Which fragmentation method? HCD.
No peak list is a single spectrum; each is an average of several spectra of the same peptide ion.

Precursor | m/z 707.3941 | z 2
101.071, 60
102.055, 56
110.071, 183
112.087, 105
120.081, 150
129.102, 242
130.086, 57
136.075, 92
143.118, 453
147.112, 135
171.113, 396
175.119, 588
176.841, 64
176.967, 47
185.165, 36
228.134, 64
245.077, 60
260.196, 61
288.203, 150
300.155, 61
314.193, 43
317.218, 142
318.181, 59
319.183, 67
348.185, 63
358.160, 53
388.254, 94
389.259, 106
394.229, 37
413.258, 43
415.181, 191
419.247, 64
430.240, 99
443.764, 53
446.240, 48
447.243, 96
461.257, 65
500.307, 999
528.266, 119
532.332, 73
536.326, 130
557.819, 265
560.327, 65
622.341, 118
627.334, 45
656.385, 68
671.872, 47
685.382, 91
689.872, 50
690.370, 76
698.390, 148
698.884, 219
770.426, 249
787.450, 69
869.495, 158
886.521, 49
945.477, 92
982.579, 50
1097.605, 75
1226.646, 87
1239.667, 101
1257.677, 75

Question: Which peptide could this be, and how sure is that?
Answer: AVEDLVNTQIRR (near certain, 99%)

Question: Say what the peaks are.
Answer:
m/z 175.119: y1
m/z 787.450: y6
m/z 394.229: y6++
m/z 886.521: y7
m/z 443.764: y7++
m/z 500.307: y8++
m/z 557.819: y9++
m/z 622.341: y10++
m/z 671.872: y11++
m/z 171.113: b2
m/z 300.155: b3
m/z 415.181: b4
m/z 528.266: b5
m/z 627.334: b6
m/z 1239.667: b11
m/z 314.193: y2-NH3
m/z 656.385: y5-NH3
m/z 770.426: y6-NH3
m/z 869.495: y7-NH3
m/z 982.579: y8-NH3
m/z 1097.605: y9-NH3
m/z 1226.646: y10-NH3
m/z 143.118: a2
m/z 698.390: p-H2O++
m/z 698.884: p-NH3++
m/z 245.077: int. ED
m/z 358.160: int. EDL
m/z 101.071: imm Q
m/z 102.055: imm E
m/z 112.087: imm R-NH3

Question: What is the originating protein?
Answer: Alanine--tRNA ligase (alaS, P00957), residues 611 to 622.